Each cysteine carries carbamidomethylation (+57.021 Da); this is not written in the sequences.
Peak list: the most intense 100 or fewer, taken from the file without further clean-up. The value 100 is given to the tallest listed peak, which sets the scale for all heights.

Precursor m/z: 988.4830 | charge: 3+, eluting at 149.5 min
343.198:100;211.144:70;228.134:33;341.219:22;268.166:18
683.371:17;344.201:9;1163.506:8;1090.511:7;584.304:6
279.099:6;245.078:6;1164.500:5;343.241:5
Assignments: 211.144 internal PI | 228.134 b2 | 245.078 internal DE | 268.166 internal PVA | 279.099 internal YD | 341.219 b3 | 343.198 y4 | 344.201 y4 isotope | 584.304 internal PVATTN | 1163.506 b10 | 1164.500 b10 isotope
Call: NIIMNDFADEIAAIYDEPVATTNVPIGG, 0.60 or something unlisted, 0.40
Observed mass: 2962.427 Da

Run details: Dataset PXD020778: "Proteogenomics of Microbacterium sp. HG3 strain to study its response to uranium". Derived from Microbacterium sp. Sample details: strain: HG3. Enzyme: trypsin. The data come from Q Exactive HF.